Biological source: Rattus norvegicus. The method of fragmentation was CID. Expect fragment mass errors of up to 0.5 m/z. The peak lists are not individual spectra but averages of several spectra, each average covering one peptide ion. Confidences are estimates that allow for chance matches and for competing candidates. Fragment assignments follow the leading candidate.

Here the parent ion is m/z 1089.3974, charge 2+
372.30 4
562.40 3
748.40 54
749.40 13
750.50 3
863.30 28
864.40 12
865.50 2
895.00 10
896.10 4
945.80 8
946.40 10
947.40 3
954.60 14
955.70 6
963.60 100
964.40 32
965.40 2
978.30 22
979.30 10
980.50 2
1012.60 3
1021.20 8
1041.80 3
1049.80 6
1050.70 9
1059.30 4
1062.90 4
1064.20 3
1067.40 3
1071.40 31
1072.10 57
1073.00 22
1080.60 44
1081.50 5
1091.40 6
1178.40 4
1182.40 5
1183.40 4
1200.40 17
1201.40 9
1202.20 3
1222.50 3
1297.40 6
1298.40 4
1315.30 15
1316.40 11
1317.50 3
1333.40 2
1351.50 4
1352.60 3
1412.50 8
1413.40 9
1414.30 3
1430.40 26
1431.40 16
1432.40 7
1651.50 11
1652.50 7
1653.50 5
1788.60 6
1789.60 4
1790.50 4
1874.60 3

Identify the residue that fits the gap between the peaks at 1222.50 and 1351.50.
gap=129.00; residue=glutamate (E); residue mass=129.04

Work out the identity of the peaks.
ion	m/z
y6	748.40
y7	863.30
y8	978.30
y10	1222.50
y11	1351.50
y14	1651.50
y15	1788.60
y15(2+)	895.00
y16(2+)	963.60
y17(2+)	1021.20
b10	1200.40
b11	1315.30
b12	1430.40
b16	1874.60
y11-H2O	1333.40
b9-H2O	1067.40
b10-H2O	1182.40
b11-H2O	1297.40
b12-H2O	1412.50
b12-NH3	1413.40
p-H2O(2+)	1080.60
y6 iso1	749.40
y7 iso1	864.40
y8 iso1	979.30
b10 iso1	1201.40
b11 iso1	1316.40
y11 iso1	1352.60
b12-NH3 iso1	1414.30
b12 iso1	1431.40
y14 iso1	1652.50
y15 iso1	1789.60

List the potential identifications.
HDHHGNEEEDDDGEEEER (confidence 99%)

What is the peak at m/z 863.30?
m/z 863.30 corresponds to y7, i.e. the last 7 residues (DGEEEER), charge 1+.